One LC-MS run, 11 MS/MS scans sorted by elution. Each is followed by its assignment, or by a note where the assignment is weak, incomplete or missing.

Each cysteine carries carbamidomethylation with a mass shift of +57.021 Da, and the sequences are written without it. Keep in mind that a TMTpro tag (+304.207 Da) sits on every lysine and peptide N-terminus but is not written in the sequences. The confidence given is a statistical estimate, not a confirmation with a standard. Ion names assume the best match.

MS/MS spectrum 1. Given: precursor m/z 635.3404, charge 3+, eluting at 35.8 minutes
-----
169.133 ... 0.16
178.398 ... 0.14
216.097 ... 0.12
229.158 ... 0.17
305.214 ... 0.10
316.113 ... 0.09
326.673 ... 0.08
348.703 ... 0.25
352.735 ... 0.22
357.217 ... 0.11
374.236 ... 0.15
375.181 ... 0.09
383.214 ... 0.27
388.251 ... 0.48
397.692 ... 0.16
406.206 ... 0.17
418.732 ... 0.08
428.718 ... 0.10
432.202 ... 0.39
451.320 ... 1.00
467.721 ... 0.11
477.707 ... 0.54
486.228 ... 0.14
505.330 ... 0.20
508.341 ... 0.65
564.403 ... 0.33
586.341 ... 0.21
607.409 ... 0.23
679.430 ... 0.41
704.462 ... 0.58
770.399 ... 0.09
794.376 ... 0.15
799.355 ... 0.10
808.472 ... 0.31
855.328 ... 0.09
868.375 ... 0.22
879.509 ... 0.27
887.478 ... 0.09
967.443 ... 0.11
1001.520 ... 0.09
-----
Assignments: 305.21 (cleaved tag), 352.74 (y4++), 451.32 (y1+), 508.34 (y2+), 607.41 (y3+), 704.46 (y4+), 799.36 (b4+), 868.38 (b5-H2O+), 887.48 (b6-H3PO4+), 967.44 (b6-H2O+), 1001.52 (b7-H3PO4+)
Likeliest peptide: S(+79.97)PTESVNTPVGK [high]
Modified residues: phosphorylation on S1
Calculated monoisotopic mass: 1902.9949 Da
Share of listed intensity explained: 37%
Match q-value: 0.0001
Protein match: MAP kinase-activating death domain protein (MADD, Q8WXG6)
Neutral mass: 1902.999 Da
Order not shown by the fragments: S1-E4, S5-T8

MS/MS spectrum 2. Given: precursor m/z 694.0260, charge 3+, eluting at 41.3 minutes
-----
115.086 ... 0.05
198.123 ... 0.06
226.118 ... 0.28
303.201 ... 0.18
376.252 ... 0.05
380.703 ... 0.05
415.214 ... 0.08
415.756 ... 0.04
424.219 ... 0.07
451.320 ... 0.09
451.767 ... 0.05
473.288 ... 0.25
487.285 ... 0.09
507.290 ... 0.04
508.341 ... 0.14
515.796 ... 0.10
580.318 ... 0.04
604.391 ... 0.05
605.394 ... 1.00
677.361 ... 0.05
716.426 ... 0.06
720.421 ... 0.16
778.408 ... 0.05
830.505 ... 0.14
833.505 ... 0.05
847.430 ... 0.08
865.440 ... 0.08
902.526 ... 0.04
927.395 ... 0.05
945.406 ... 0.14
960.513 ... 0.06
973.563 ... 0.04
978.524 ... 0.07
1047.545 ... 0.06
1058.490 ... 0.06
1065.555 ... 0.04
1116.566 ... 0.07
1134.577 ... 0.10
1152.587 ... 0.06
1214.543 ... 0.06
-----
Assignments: 198.12 (int(PQ-CO)), 226.12 (int(PQ)), 303.20 (y3++), 376.25 (b1+), 415.76 (y5++), 451.32 (y1+), 507.29 (b2+), 508.34 (y2+), 605.39 (y3+), 677.36 (b4-H3PO4+), 716.43 (y4-NH3+), 778.41 (b5-H3PO4+), 830.51 (y5+), 865.44 (b6-H3PO4+), 945.41 (b6-H2O+), 978.52 (b7-H3PO4+), 1058.49 (b7-H2O+), 1065.56 (b8-H3PO4+), 1152.59 (b9-H3PO4+)
Likeliest peptide: AMS(+79.97)TTSISSPQPGK [low]; alternatively AMST(+79.97)TSISSPQPGK [very low]; alternatively AMSTT(+79.97)SISSPQPGK [very low]
Protein match: Drebrin-like protein (DBNL, Q9UJU6)
Neutral mass: 2079.056 Da

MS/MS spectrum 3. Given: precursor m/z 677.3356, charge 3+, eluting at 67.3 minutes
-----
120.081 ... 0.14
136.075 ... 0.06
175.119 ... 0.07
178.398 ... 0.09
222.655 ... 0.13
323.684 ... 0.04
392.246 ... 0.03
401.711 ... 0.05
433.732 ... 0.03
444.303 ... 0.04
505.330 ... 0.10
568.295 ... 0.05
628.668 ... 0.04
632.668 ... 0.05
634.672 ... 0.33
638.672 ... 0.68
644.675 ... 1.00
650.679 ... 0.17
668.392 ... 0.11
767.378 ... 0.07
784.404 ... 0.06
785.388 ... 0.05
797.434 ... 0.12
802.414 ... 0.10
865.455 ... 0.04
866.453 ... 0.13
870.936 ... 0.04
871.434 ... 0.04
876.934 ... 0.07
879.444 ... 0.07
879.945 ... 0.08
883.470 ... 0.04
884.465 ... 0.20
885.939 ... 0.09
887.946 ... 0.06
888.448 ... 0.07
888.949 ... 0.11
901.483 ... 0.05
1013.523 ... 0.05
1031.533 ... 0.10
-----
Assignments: 120.08 (F immonium), 136.08 (Y immonium), 175.12 (y1+), 222.66 (y3++), 323.68 (y5++), 392.25 (b1+), 401.71 (y7-H3PO4++), 444.30 (y3+), 505.33 (b2+), 568.30 (y10-H3PO4++), 644.68 (precursor-H3PO4+++), 668.39 (b3+), 797.43 (b4+), 802.41 (y7-H3PO4+), 866.45 (b5-H2O+), 884.47 (b5+), 901.48 (y8-H3PO4+), 1013.52 (b6-H2O+), 1031.53 (b6+)
Likeliest peptide: SLYESFVSS(+79.97)SDRLR [low]; alternatively SLYESFVS(+79.97)SSDRLR [low]; alternatively SLYESFVSSS(+79.97)DRLR [very low]
Protein match: Negative elongation factor E (NELFE, P18615)
Neutral mass: 2028.985 Da

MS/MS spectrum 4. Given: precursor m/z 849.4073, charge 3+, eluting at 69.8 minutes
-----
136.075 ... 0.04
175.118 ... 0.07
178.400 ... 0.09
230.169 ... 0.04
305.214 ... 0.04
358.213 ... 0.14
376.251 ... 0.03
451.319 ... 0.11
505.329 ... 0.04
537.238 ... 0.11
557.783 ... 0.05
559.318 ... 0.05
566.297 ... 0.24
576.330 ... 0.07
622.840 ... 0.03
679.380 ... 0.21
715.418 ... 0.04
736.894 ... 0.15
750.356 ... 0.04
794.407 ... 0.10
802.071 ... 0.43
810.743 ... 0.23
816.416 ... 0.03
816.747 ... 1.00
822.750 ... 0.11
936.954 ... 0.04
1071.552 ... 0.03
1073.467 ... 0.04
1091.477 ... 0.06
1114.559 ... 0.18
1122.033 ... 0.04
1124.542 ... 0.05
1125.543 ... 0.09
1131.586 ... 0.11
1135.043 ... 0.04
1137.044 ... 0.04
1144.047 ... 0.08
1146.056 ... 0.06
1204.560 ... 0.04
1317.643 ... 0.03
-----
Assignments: 175.12 (y1+), 305.21 (cleaved tag), 358.21 (y6++), 376.25 (b1+), 557.78 (y10-NH3++), 559.32 (y5+), 566.30 (y10++), 576.33 (b3+), 622.84 (y11++), 679.38 (y12++), 715.42 (y6+), 736.89 (y13++), 794.41 (y14++), 816.75 (precursor-H3PO4+++), 936.95 (y17-H3PO4++), 1091.48 (b8-H3PO4+), 1114.56 (y10-NH3+), 1131.59 (y10+), 1204.56 (b9-H3PO4+), 1317.64 (b10-H3PO4+)
Likeliest peptide: AAETS(+79.97)DDDLIPFGDRPTVSR [moderate]; alternatively AAET(+79.97)SDDDLIPFGDRPTVSR [very low]
Protein match: Roquin-1 (RC3H1, Q5TC82)
Neutral mass: 2545.200 Da

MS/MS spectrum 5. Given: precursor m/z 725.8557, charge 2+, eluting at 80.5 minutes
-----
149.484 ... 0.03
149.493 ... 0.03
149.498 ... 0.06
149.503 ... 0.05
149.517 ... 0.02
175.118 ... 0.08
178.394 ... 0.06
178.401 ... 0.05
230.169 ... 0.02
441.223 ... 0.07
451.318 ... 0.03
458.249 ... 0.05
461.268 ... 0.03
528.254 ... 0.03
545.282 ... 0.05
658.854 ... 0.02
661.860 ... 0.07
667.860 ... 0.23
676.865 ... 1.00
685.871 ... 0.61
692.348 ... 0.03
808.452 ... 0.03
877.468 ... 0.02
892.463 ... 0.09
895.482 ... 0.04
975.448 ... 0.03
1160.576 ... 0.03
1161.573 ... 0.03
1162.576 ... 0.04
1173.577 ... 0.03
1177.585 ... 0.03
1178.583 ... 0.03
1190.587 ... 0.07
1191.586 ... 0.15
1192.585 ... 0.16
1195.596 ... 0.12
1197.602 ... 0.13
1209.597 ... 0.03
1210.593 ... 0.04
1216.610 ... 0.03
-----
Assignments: 175.12 (y1+), 441.22 (y3-NH3+), 458.25 (y3+), 461.27 (b2-H3PO4+), 528.25 (y4-NH3+), 545.28 (y4+), 676.87 (precursor-H3PO4++), 692.35 (y5+), 808.45 (b5-H3PO4+), 892.46 (y7+), 895.48 (b6-H3PO4+), 975.45 (b6-H2O+)
Likeliest peptide: S(+79.97)SSLFSPWR [low]; alternatively SS(+79.97)SLFSPWR [low]
Protein match: Vasculin-like protein 1 (GPBP1L1, Q9HC44)
Neutral mass: 1449.697 Da

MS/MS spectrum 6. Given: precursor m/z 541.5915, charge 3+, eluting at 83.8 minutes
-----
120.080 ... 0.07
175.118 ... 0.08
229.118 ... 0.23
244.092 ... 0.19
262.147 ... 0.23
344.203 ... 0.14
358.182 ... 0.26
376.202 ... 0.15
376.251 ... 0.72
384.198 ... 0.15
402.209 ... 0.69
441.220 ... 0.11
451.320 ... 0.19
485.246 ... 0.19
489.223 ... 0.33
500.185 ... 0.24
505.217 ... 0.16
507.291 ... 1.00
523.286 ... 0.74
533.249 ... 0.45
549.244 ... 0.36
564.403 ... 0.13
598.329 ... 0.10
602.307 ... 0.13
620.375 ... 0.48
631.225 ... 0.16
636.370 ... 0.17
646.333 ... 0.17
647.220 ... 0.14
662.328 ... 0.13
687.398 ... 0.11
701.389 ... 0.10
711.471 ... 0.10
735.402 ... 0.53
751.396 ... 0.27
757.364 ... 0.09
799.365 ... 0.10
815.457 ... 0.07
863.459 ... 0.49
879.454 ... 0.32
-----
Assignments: 175.12 (y1+), 376.25 (b1+), 402.21 (y4-H3PO4+), 500.19 (y4+), 523.29 (b2+), 533.25 (y5-H3PO4+), 631.23 (y5+), 636.37 (b3+), 646.33 (y6-H3PO4+), 687.40 (b4-CH4SO+), 751.40 (b4+), 815.46 (b5-CH4SO+), 879.45 (b5+)
Likeliest peptide: AM(+15.99)LDQLMGTS(+79.97)R [moderate]; alternatively AM(+15.99)LDQLMGT(+79.97)SR [very low]; alternatively AMLDQLM(+15.99)GT(+79.97)SR [very low]
Protein match: Putative RNA-binding protein Luc7-like 2 (LUC7L2, Q9Y383)
Neutral mass: 1621.753 Da

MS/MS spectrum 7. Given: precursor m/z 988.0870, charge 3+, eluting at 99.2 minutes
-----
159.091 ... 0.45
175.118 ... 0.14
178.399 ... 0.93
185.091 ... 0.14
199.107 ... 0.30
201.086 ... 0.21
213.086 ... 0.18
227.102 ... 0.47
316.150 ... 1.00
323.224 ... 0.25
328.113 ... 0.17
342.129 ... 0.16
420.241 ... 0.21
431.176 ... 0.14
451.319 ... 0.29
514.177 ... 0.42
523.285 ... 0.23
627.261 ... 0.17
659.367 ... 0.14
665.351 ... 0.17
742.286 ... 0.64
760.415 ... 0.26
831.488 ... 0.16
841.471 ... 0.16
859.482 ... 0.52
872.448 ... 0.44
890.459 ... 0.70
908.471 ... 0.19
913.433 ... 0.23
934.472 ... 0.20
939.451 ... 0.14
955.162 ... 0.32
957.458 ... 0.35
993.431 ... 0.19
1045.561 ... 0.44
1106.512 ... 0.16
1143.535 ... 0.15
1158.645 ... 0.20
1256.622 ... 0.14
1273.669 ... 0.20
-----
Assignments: 159.09 (W immonium), 201.09 (y2-H2O+), 316.15 (y3+), 328.11 (int(PDD)), 342.13 (int(DPE)), 420.24 (b1+), 431.18 (y4+), 514.18 (int(PDDGE)), 627.26 (int(PDDGEI)), 659.37 (b4-H3PO4+), 760.42 (b5-H3PO4+), 859.48 (b6-H3PO4+), 939.45 (b6-H2O+), 957.46 (b6+), 1045.56 (b7-H3PO4+), 1143.54 (b7+), 1158.65 (b8-H3PO4+), 1256.62 (b8+), 1273.67 (b9-H3PO4+)
Likeliest peptide: DLGS(+79.97)TVWLDETGSCPDDGEIDPEA [high]; alternatively DLGST(+79.97)VWLDETGSCPDDGEIDPEA [very low]
Modified residues: phosphorylation on S4
Calculated monoisotopic mass: 2961.2436 Da
Share of listed intensity explained: 46%
Protein match: Uncharacterized protein C16orf74 (C16orf74, Q96GX8)
Neutral mass: 2961.239 Da
Order not shown by the fragments: L2-V6, D9-I20, P22-A24

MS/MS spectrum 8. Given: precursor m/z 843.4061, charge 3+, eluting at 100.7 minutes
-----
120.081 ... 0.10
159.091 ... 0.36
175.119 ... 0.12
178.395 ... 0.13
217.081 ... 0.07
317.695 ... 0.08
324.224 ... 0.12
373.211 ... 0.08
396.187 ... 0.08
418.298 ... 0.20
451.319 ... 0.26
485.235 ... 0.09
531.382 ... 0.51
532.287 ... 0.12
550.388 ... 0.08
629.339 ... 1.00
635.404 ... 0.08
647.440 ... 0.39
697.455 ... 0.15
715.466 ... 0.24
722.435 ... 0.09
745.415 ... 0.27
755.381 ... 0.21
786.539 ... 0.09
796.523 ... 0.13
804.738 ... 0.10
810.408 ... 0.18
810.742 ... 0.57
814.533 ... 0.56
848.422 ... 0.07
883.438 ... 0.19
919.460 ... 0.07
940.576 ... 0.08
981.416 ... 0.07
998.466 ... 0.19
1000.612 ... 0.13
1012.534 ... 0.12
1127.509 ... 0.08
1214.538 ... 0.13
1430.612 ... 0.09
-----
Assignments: 159.09 (W immonium), 175.12 (y1+), 217.08 (int(SE)), 418.30 (b1+), 531.38 (b2+), 532.29 (y4+), 629.34 (y5+), 697.46 (b4-H2O+), 715.47 (b4+), 755.38 (y7-H3PO4+), 786.54 (a5+), 796.52 (b5-H2O+), 810.74 (precursor-H3PO4+++), 814.53 (b5+), 883.44 (y9-H3PO4+), 981.42 (y9+), 998.47 (y10-H3PO4+), 1000.61 (b6+), 1127.51 (y11-H3PO4+), 1214.54 (y12-H3PO4+), 1430.61 (y14-H3PO4+)
Likeliest peptide: LLPSVWSESEDGAGS(+79.97)PPPYR [very high]
Modified residues: phosphorylation on S15
Calculated monoisotopic mass: 2527.1957 Da
Share of listed intensity explained: 68%
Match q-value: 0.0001
Protein match: Methyl-CpG-binding domain protein 1 (MBD1, Q9UIS9)
Neutral mass: 2527.196 Da
Order not shown by the fragments: P3-S4, S7-D11, G12-S15, P17-Y19

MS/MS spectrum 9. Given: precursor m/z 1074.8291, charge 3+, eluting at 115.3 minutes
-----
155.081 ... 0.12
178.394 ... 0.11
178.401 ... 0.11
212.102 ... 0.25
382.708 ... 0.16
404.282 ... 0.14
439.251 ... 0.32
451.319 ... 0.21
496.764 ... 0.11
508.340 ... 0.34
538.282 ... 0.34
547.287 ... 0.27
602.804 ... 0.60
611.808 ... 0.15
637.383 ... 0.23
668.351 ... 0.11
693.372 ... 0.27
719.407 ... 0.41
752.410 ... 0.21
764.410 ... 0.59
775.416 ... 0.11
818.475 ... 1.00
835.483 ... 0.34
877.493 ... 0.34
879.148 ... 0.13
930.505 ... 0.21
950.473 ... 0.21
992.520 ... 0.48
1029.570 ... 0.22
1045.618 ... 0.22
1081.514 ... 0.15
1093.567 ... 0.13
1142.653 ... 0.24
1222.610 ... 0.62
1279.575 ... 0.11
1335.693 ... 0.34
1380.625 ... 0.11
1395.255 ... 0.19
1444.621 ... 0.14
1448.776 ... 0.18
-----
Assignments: 404.28 (b1+), 451.32 (y1+), 508.34 (y2+), 637.38 (y3+), 693.37 (b4+), 752.41 (y4+), 764.41 (b5+), 877.49 (b6+), 950.47 (y6-H3PO4+), 992.52 (b7+), 1081.51 (y7-H3PO4+), 1093.57 (b8+), 1222.61 (b9+), 1335.69 (b10+), 1444.62 (y10-H3PO4+), 1448.78 (b11+)
Likeliest peptide: VSSDALDTELLTMTDM(+15.99)MS(+79.97)EDEGK [high]; alternatively VSSDALDTELLTM(+15.99)TDMMS(+79.97)EDEGK [very low]; alternatively VSSDALDTELLTMTDMM(+15.99)S(+79.97)EDEGK [very low]
Modified residues: oxidation on M16 and phosphorylation on S18
Calculated monoisotopic mass: 3221.4564 Da
Share of listed intensity explained: 44%
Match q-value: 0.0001
Protein match: Zinc finger MYM-type protein 2 (ZMYM2, Q9UBW7)
Neutral mass: 3221.465 Da
Order not shown by the fragments: S2-D4, T12-E19

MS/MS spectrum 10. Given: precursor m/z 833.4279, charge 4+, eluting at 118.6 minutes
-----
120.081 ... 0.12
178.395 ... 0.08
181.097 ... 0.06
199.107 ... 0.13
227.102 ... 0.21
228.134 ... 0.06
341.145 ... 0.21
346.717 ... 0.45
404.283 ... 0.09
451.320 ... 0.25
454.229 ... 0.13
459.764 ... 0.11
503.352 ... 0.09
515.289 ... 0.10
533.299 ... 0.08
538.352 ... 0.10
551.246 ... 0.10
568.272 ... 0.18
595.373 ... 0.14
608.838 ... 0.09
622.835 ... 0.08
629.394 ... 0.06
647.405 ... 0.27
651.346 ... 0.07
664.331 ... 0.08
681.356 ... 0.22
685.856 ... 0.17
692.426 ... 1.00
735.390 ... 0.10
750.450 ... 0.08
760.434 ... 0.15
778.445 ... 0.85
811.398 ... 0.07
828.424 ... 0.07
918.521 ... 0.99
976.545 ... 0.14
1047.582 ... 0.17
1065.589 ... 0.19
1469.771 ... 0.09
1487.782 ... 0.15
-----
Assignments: 120.08 (F immonium), 181.10 (int(PT-H2O)), 199.11 (int(PT)), 227.10 (int(PE)), 228.13 (int(NL)), 341.15 (int(PEN)), 346.72 (y4++), 404.28 (b1+), 451.32 (y1+), 454.23 (int(PENL)), 459.76 (y6++), 503.35 (b2+), 533.30 (y7++), 538.35 (y2+), 568.27 (int(PENLN)), 595.37 (y3+), 629.39 (b4-H2O+), 647.41 (b4+), 681.36 (int(PENLNL)), 692.43 (y4+), 750.45 (a5+), 778.45 (b5+), 918.52 (y6+), 976.55 (b7+), 1047.58 (b8+), 1065.59 (y7+), 1487.78 (b14-H3PO4+)
Likeliest peptide: VVGSMPTAGS(+79.97)AGSVPENLNLFPEPGSK [high]
Modified residues: phosphorylation on S10
Calculated monoisotopic mass: 3329.6864 Da
Share of listed intensity explained: 84%
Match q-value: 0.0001
Protein match: Stromal membrane-associated protein 2 (SMAP2, Q8WU79)
Neutral mass: 3329.682 Da
Order not shown by the fragments: G3-S4, P6-T7, G9-L20, P22-E23

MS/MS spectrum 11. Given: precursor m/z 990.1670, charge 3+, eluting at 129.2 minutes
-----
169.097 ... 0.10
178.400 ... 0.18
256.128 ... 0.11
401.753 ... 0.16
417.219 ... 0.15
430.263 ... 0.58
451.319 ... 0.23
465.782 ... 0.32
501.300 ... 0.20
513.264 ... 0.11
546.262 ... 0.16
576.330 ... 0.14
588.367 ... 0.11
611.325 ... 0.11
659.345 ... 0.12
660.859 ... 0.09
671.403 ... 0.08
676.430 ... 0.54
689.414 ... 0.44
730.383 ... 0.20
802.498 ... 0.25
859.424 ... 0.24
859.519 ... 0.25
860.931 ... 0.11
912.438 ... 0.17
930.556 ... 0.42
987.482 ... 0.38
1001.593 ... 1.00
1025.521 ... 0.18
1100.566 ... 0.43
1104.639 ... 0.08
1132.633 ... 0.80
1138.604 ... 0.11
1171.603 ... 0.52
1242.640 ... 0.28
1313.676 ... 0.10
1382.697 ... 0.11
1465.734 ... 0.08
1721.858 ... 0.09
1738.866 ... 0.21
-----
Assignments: 169.10 (int(PA)), 256.13 (int(PAS)), 417.22 (y4+), 546.26 (y5+), 576.33 (b3+), 659.35 (y6+), 671.40 (b4-H2O+), 689.41 (b4+), 730.38 (y7+), 802.50 (b5+), 859.42 (y8+), 859.52 (b6+), 930.56 (b7+), 987.48 (y9+), 1001.59 (b8+), 1100.57 (y10+), 1104.64 (a9+), 1132.63 (b9+), 1171.60 (y11+), 1242.64 (y12+), 1313.68 (y13+), 1382.70 (y14-H3PO4+), 1738.87 (y18-H3PO4+)
Likeliest peptide: PSSLLGAAMPASTS(+79.97)AAALQEALENAGR [moderate]; alternatively PSSLLGAAMPAS(+79.97)TSAAALQEALENAGR [very low]; alternatively PSSLLGAAMPAST(+79.97)SAAALQEALENAGR [very low]
Protein match: Nuclear pore complex protein Nup155 (NUP155, O75694)
Neutral mass: 2967.479 Da

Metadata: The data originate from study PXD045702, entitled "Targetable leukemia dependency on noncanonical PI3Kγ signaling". Sample species: Homo sapiens. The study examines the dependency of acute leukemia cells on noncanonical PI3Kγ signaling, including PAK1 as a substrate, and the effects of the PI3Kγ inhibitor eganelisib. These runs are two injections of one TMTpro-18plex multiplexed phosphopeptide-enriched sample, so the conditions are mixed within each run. Urea lysis, reduction/alkylation, LysC/trypsin digestion, TMTpro-18plex labelling, Fe-NTA phosphopeptide enrichment (mini-phos), StageTip desalting; nanoLC on Accucore C18 column, Orbitrap Fusion Lumos with FAIMSpro, high-resolution MS2. Sample details: extract: phosphopeptide enrichment (Fe-NTA). Proteolysis: trypsin. Tandem mass spectra were obtained on Orbitrap Fusion Lumos by means of HCD fragmentation.